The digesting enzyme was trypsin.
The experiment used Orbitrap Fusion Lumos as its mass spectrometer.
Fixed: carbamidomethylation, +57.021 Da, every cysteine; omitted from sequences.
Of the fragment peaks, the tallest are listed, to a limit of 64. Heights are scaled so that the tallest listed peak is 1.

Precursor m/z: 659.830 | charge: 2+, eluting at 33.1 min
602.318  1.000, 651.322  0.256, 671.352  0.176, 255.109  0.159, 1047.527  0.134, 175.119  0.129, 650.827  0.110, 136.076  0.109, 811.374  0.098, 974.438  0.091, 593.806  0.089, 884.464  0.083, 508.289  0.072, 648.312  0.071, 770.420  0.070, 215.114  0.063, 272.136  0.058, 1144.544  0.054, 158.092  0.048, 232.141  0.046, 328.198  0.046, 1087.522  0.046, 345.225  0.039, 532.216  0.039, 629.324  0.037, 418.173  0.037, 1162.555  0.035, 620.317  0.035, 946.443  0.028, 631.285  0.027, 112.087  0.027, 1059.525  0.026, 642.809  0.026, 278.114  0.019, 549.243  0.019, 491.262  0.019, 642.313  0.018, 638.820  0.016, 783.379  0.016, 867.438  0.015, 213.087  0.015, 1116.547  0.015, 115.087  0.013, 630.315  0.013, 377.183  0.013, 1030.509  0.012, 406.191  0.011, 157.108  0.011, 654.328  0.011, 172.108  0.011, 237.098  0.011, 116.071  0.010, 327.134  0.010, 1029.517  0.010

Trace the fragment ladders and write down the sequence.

The neutral mass of the precursor (m/z 659.830, 2+) is 1317.645 Da.

From the C-terminus, the y series, with water plus one proton (19.018) as its origin:
y1 175.119: +156.101 = R
y2 232.141: +57.022 = G
y3 345.225: +113.084 = L/I
y4 508.289: +163.064 = Y
y5 671.352: +163.063 = Y
y6 770.420: +99.068 = V
y7 884.464: +114.044 = N
y8 1047.527: +163.063 = Y
Last y ion to whole peptide (MH+): 271.13 = possibly D + R (order not shown)

Take a proton (1.007) as the start and read the b series from the N-terminus:
b2 272.136: +271.129 = possibly D + R (order not shown)
b4 549.243: +277.107 = possibly N + Y (order not shown)
b5 648.312: +99.069 = V
b6 811.374: +163.062 = Y
b7 974.438: +163.064 = Y
b8 1087.522: +113.084 = L/I
b9 1144.544: +57.022 = G
The whole peptide (MH+ - H2O) lies 156.10 above the last b ion, matching R

The steps fix {271.129}YNVYYLGR, where a mass stands for residues that they leave open. L is written for L/I.

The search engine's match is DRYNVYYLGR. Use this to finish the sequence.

Gap 271.129 -> DR (271.128)
The whole peptide comes to 1317.647 Da, against 1317.645 measured.

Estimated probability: 0.99
Labelled peaks:
602.318 y9++
651.322 p-NH3++
671.352 y5
255.109 b2-NH3
1047.527 y8
175.119 y1
650.827 p-H2O++
136.076 immonium Y
811.374 b6
974.438 b7
593.806 y9-NH3++
884.464 y7
508.289 y4
648.312 b5
770.420 y6
215.114 y2-NH3
272.136 b2
1144.544 b9
158.092 y1-NH3
232.141 y2
328.198 y3-NH3
1087.522 b8
345.225 y3
532.216 b4-NH3
418.173 b3-NH3
620.317 a5
946.443 a7
631.285 b5-NH3
112.087 immonium R-NH3
1059.525 a8
278.114 YN internal
549.243 b4
491.262 y4-NH3
783.379 a6
867.438 y7-NH3
1116.547 a9
377.183 YNV internal
1030.509 y8-NH3
406.191 b6++
157.108 y1-H2O
654.328 y5-NH3
327.134 YY internal